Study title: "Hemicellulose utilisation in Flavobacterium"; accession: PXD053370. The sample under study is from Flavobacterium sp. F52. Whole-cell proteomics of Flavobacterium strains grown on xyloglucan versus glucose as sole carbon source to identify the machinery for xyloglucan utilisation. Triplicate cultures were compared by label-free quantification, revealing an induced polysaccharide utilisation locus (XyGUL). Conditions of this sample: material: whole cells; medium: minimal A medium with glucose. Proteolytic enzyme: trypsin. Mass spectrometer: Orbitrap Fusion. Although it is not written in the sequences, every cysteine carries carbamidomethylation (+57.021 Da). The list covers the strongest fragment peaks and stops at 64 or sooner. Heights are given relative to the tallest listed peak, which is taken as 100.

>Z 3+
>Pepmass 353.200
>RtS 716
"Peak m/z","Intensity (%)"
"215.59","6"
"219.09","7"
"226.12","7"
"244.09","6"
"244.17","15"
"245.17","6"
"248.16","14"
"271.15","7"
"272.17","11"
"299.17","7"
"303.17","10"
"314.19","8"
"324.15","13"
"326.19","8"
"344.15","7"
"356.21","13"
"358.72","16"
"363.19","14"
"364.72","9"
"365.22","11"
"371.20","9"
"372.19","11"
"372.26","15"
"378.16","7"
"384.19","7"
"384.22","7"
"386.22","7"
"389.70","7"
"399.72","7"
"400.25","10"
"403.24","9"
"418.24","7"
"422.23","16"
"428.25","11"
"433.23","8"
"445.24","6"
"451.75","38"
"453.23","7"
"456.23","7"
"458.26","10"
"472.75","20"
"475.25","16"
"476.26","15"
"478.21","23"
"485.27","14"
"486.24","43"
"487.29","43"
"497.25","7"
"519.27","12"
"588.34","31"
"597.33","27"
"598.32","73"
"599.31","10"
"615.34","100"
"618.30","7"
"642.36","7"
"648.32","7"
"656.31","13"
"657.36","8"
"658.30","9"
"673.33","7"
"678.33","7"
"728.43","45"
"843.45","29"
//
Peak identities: 372.26 [y3 +KPK], 487.29 [y4 +D], 615.34 [y5 +Q], 728.43 [y6 +I], 364.72 [y6 2+], 843.45 [y7 +D], 422.23 [y7 2+], 472.75 [y8 2+ +T], 597.33 [y5-H2O], 598.32 [y5-NH3], 299.17 [y5-H2O 2+], 372.19 [int(QDK)], 485.27 [int(IQDK)]
ID: LTDIQDKPK [99%]
Molecular formula: C46H80N12O16
Monoisotopic mass: 1056.5815 Da
Matched intensity: 42%
Bonds covered: 6 of 8
Measured neutral mass: 1056.578 Da
Residues the ladder does not order: K7-K9